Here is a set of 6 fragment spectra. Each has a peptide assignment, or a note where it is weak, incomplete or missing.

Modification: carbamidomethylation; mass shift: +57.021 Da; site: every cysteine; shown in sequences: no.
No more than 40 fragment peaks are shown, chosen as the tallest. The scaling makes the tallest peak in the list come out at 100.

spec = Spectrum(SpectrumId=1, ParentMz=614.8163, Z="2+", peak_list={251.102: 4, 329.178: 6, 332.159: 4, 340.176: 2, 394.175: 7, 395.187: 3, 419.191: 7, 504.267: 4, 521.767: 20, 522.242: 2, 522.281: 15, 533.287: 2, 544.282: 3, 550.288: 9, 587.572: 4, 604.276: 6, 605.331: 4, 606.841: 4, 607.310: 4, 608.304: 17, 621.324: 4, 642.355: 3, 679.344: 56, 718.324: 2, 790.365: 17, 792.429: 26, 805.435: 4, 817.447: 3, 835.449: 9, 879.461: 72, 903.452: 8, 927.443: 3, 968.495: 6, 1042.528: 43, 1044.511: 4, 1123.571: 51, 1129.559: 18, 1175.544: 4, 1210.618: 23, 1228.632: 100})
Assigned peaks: internal SY 251.102; b3-H2O 332.159; y5 2+ 340.176; y3 394.175; b4-H2O 419.191; y8 2+ 521.767; b5 550.288; y4 608.304; b6 621.324; y5 679.344; y6 792.429; b7-H2O 817.447; b7 835.449; y7 879.461; y8 1042.528; y9 1129.559; p 1228.632
Shortlist: {"VSYSLAK(hib)SCK": 0.90}
Calculated monoisotopic mass: 1227.6169 Da
Precursor mass error: +0.9 ppm
Explained intensity: 69%
Bonds covered: 7 of 9
Protein: Golgi apparatus protein 1 (Glg1, Q61543)
Organism: Mus musculus

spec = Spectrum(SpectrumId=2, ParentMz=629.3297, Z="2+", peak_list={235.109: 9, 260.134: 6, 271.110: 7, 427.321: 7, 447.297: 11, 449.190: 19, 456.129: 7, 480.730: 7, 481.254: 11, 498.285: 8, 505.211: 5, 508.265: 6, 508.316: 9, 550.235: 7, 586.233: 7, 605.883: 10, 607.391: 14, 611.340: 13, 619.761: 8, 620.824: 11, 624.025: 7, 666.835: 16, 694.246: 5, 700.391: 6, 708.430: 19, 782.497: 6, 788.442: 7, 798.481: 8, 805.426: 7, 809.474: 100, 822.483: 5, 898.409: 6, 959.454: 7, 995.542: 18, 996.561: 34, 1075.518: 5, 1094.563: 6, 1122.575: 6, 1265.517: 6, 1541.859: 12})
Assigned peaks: a2 235.109; b3 449.190; y7 2+ 498.285; y3 508.316; b4 550.235; y4 607.391; p-NH3 2+ 620.824; y5 708.430; y6 809.474; y7 995.542
Shortlist: {"DFWTTVFK(hib)K": 0.70, "DFWTTVFKK(hib)": 0.20}
The site of the modification is ambiguous.
Protein: Trafficking protein particle complex subunit 6B (Trappc6b, Q9D289)
Organism: Mus musculus

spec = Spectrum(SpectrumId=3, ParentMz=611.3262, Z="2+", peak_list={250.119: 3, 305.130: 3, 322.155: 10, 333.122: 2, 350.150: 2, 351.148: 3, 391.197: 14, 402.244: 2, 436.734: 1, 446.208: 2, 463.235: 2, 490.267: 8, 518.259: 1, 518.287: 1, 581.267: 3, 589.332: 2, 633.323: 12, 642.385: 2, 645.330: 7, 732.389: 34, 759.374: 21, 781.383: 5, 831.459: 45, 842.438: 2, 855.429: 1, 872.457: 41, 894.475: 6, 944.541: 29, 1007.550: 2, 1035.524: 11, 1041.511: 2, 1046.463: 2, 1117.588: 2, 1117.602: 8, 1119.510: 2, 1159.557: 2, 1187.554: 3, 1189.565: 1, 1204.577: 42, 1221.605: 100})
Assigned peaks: a2 250.119; b3 391.197; b4 490.267; b5 589.332; y4 633.323; y5 732.389; y6 831.459; y7 944.541
Shortlist: {"NYIVVDEK(hib)R": 0.90}
Calculated monoisotopic mass: 1220.6401 Da
Precursor mass error: -1.8 ppm
Explained intensity: 33%
Bonds covered: 4 of 8
Protein: Unconventional myosin-XVIIIa (Myo18a, Q9JMH9)
Organism: Mus musculus

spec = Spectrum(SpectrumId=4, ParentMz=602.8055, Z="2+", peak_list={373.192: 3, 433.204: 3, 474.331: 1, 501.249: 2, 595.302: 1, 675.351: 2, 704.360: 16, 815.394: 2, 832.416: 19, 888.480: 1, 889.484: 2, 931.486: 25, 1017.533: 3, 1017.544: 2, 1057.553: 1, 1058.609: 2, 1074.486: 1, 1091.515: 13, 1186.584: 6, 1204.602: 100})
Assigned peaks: b3 373.192; y3 433.204; b4 501.249; y5 704.360; y6-NH3 815.394; y6 832.416; y7 931.486; y8-NH3 1074.486; y8 1091.515; p 1204.602
Shortlist: {"ICVQGK(hib)EER": 0.90}
Calculated monoisotopic mass: 1203.5918 Da
Precursor mass error: +3.9 ppm
Explained intensity: 89%
Bonds covered: 5 of 8
Protein: Unconventional myosin-VI (Myo6, Q64331)
Organism: Mus musculus

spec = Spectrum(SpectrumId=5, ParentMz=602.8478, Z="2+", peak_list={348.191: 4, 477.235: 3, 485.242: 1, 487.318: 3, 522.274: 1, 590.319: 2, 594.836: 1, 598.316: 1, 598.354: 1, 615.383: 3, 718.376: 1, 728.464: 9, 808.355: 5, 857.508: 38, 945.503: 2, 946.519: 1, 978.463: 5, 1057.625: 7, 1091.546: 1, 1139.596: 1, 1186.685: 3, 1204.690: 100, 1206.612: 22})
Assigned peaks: b2 348.191; b3 477.235; b4 590.319; y5-NH3 598.354; y5 615.383; b5 718.376; y6 728.464; y7 857.508; b7 945.503; y8 1057.625; p 1204.690
Shortlist: {"FK(lac)EIQNLIK": 0.90}
Calculated monoisotopic mass: 1203.6863 Da
Precursor mass error: -4.4 ppm
Explained intensity: 79%
Bonds covered: 6 of 8
Protein: Isochorismatase domain-containing protein 1 (Isoc1, Q91V64)
Organism: Mus musculus

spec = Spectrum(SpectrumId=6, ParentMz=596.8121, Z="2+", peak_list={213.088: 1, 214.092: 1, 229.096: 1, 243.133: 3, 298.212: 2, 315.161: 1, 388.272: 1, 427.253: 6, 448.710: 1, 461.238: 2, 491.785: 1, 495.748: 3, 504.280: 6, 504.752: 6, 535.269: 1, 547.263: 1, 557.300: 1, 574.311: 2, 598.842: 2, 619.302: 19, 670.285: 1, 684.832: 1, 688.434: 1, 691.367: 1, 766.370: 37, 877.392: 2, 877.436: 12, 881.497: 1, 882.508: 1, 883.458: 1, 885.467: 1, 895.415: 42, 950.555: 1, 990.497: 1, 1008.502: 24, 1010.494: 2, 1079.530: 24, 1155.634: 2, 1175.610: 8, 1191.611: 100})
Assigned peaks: internal LE 243.133; b3 298.212; b4 427.253; internal ALEF 461.238; y7-H2O 2+ 495.748; y3 504.280; y7 2+ 504.752; y4 619.302; y5 766.370; y6-H2O 877.392; b7-H2O 885.467; y6 895.415; y7-H2O 990.497; y7 1008.502; y8 1079.530
Shortlist: {"IALEFDK(hib)DR": 0.90}
Calculated monoisotopic mass: 1191.6136 Da
Precursor mass error: -3.3 ppm
Explained intensity: 54%
Bonds covered: 6 of 8
Protein: Serine beta-lactamase-like protein LACTB, mitochondrial (Lactb, Q9EP89)
Organism: Mus musculus

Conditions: The sample is from Mus musculus. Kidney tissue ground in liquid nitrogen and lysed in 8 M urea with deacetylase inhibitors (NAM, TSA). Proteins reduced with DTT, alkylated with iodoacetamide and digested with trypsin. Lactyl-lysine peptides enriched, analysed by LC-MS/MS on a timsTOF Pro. Proteins were digested with trypsin. Mass spectrometer used: timsTOF Pro. Charge deconvolution was applied to those fragments whose charge was readable.